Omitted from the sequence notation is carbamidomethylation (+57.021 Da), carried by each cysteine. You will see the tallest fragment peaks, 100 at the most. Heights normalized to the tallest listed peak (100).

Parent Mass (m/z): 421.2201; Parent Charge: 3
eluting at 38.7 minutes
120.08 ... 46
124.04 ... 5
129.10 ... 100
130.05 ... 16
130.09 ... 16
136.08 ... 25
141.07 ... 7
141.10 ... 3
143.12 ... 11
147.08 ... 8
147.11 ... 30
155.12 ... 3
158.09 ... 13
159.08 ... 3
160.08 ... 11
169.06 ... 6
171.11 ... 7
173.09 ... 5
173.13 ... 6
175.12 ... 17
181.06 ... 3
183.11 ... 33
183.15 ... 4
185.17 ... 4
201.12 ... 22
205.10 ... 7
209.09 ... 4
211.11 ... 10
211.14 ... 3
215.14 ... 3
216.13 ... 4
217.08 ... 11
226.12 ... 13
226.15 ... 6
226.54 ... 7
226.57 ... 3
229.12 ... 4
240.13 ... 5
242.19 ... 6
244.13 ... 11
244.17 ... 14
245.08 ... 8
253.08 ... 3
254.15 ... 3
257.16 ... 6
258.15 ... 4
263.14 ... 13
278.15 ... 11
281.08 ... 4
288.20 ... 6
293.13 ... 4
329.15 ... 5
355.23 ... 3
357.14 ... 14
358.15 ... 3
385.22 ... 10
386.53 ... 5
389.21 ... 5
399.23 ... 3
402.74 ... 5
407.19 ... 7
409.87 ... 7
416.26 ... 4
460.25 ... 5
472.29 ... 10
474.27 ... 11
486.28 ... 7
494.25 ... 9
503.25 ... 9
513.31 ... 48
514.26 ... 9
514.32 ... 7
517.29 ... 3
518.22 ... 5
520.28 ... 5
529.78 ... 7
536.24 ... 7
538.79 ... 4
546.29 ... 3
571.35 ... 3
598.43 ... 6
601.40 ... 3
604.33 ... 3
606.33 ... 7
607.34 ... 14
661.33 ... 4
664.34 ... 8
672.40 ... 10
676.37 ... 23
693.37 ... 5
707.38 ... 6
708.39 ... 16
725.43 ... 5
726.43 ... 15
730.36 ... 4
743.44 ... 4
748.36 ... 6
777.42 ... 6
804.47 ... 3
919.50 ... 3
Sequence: NAEGLLKEEMK
Confidence: 0.90
PTMs: none
Calculated monoisotopic mass: 1260.6384 Da
Bond coverage: 8 of 10
Taxon: Fervidobacterium pennivorans
Stretches of unproven order: N1-A2, G4-L5
Fragment ions: y1-18 129.10 | y1-17 130.09 | y1 147.11 | a2 158.09 | b2-17 169.06 | y2 278.15 | y6(2+) 389.21 | y3 407.19 | y8(2+) 474.27 | y4-18 518.22 | y9-18(2+) 529.78 | y4 536.24 | y9(2+) 538.79 | y5 664.34 | y6 777.42
Apparently also in the isolation window: EVLDKYPQIR (3+, m/z 420.90): y1 175.12 | b2 229.12 | y2 288.20 | y3 416.26 | y4 513.31 | y5 676.37 | y6 804.47 | y7 919.50

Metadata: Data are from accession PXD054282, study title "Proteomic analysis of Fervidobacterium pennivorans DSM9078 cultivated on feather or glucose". Organism of origin: Fervidobacterium pennivorans DSM 9078. Recorded for this sample: strain: DSM 9078; genome: CP003260. The protease used was trypsin. Measurements were performed with Orbitrap Exploris 480 as the instrument.